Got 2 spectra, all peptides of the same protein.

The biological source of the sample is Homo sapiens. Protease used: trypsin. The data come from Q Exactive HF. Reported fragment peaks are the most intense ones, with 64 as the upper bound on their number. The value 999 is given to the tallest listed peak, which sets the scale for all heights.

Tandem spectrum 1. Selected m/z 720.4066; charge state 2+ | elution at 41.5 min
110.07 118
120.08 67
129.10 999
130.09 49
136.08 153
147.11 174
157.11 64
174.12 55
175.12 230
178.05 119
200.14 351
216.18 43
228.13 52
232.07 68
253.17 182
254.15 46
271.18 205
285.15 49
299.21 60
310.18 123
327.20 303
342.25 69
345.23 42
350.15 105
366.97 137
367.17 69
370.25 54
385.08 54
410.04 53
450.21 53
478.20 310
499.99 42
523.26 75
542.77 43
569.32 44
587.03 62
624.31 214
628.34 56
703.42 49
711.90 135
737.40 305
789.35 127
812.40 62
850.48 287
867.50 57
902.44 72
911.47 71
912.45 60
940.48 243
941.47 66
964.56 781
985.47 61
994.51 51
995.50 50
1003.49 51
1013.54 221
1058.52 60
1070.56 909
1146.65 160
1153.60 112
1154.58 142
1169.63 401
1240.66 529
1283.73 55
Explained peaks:
ion	m/z
imm Y	136.08
y1-H2O+	157.11
y1+	175.12
b2+	200.14
int(AVG)	228.13
b3-H2O+	253.17
b3-NH3+	254.15
b3+	271.18
int(KAV)	299.21
a4+	342.25
b4+	370.25
y4+	523.26
b11++	569.32
y5+	624.31
b7+	703.42
precursor-NH3++	711.90
y6+	737.40
y7+	850.48
y8+	1013.54
y9+	1070.56
y10+	1169.63
y11+	1240.66
Best candidate: AKAVGYLITGYQR (secure)

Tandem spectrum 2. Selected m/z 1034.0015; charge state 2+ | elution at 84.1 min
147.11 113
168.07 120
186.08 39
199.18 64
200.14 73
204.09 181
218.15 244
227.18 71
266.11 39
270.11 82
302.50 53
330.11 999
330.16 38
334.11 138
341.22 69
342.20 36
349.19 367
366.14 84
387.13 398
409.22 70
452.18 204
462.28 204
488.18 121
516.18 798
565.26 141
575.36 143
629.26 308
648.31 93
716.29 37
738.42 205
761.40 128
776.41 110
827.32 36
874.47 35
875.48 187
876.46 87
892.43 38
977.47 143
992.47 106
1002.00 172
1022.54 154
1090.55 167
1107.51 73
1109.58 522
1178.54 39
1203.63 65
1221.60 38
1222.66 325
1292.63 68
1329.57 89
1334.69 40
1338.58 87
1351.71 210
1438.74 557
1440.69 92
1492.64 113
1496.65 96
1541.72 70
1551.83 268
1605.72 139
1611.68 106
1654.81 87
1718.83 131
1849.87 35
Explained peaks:
ion	m/z
y1+	147.11
y2-H2O+	200.14
y2+	218.15
b3-CH4SO+	266.11
b3+	330.11
int(M[+15.9949]GE)	334.11
y3+	349.19
b4+	387.13
b5-CH4SO+	452.18
y4+	462.28
a5+	488.18
b5+	516.18
b6-CH4SO+	565.26
y5+	575.36
b6+	629.26
b7+	716.29
y6+	738.42
y13++	776.41
b8-H2O+	827.32
y7+	875.48
precursor-CH4SO++	1002.00
y8+	1022.54
y9+	1109.58
y10+	1222.66
b12+	1329.57
y11-NH3+	1334.69
y11+	1351.71
y12+	1438.74
b13+	1492.64
y13+	1551.83
b14+	1605.72
b15-CH4SO+	1654.81
Best candidate: [-17.0265]-QAM[+15.9949]GELSELSFHYLIMAK (secure)
Likely also present: LLNLDGTC[+57.0215]ADSYSFVFSR/2 at m/z 1032.98, with b2+ 227.18, b3+ 341.22, y3+ 409.22, y9+ 1107.51, y10+ 1178.54, y11+ 1338.58, y13+ 1496.65, y14+ 1611.68

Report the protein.
Pregnancy zone protein (PZP, P20742).

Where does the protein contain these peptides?
QAMGELSELSFHYLIMAK (481-498), AKAVGYLITGYQR (1008-1020).

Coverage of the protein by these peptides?
2% coverage, from 31 of 1482 residues.